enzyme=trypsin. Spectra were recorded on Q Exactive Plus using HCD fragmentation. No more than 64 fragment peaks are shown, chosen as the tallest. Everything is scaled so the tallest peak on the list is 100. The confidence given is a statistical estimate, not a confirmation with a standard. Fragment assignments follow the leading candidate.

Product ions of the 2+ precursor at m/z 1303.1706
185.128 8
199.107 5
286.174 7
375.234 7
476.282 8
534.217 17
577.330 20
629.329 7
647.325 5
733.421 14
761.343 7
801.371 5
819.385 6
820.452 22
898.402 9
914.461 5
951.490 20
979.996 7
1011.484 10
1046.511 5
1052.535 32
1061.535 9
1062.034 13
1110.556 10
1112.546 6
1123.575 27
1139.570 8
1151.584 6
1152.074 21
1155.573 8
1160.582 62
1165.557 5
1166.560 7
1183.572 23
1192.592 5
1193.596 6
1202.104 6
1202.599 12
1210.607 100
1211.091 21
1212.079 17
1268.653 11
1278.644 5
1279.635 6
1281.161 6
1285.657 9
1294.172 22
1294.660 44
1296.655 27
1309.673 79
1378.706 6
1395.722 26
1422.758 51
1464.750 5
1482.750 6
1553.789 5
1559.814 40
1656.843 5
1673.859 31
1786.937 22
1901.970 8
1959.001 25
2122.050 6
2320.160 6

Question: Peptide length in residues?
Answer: Its length is 25 residues.

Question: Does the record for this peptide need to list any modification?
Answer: No modification to report.

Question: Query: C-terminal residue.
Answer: Arginine (R).

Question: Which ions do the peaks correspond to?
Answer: y3 +SLR = 375.234 | y4 +T = 476.282 | y5 +T = 577.330 | y7 +GV = 733.421 | y8 +S = 820.452 | y9 +M = 951.490 | y10 +T = 1052.535 | y11 +A = 1123.575 | y12 +S = 1210.607 | y13 +V = 1309.673 | y14 +L = 1422.758 | y15 +H = 1559.814 | y16 +N = 1673.859 | y17 +L = 1786.937 | y18 +D = 1901.970 | y19 +G = 1959.001 | y19^2+ = 979.996 | y20 +Y = 2122.050 | y20^2+ = 1061.535 | y22 +PT = 2320.160 | y22^2+ = 1160.582 | b2 +LA = 185.128 | b3 +T = 286.174 | b8 = 819.385 | b10 +LN = 1046.511 | b11 +H = 1183.572 | b12 +L = 1296.655 | b13 +V = 1395.722 | b14 +S = 1482.750 | b15 +A = 1553.789 | y12-H2O = 1192.592 | y16-NH3 = 1656.843 | y22-H2O^2+ = 1151.584 | y22-NH3^2+ = 1152.074 | y23-H2O^2+ = 1202.104 | y23-NH3^2+ = 1202.599 | b6-H2O = 629.329 | b8-H2O = 801.371 | b9-H2O = 914.461 | b11-H2O = 1165.557 | b12-H2O = 1278.644 | b12-NH3 = 1279.635 | b13-NH3 = 1378.706 | b14-H2O = 1464.750 | a11 = 1155.573 | a12 = 1268.653 | parent-H2O^2+ = 1294.172 | parent-NH3^2+ = 1294.660 | int. TP = 199.107 | int. PTYGD = 534.217 | y20^2+ iso1 = 1062.034 | b11-H2O iso1 = 1166.560 | y12-H2O iso1 = 1193.596

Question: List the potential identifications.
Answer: LATPTYGDLNHLVSATMSGVTTSLR
Conf.: 0.99